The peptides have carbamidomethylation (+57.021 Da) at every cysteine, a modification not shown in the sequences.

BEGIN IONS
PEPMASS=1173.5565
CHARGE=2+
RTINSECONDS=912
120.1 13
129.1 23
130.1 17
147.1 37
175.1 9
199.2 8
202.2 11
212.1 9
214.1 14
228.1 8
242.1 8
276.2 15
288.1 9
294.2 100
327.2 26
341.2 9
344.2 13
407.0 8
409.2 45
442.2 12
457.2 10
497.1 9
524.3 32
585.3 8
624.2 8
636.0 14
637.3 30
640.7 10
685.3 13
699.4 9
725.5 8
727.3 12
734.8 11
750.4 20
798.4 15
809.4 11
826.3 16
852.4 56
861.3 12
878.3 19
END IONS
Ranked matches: {"NSDPNDPNREMVVQLLDDFK": "confident, 99%"}
Modifications: none
Elemental formula: C99H156N28O36S
Calculated mass: 2345.0958 Da
Mass error: +1.1 ppm
Matched intensity: 61%
Bonds covered: 11 of 19
Measured neutral mass: 2345.098 Da
Fragment matches:
Imm-F	120.1
y1-H2O	129.1
y1	147.1
b2	202.2
y2-H2O	276.2
y2	294.2
y3	409.2
y4	524.3
b11++	636.0
y5	637.3
b12++	685.3
b13++	734.8
y6	750.4
a8	826.3
y14++	852.4

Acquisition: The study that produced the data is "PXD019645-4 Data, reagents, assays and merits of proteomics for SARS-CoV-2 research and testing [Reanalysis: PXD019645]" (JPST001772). Digested with trypsin. The measurements were made on Orbitrap Fusion Lumos. Fragment masses are of low resolution, good to about 0.5 m/z.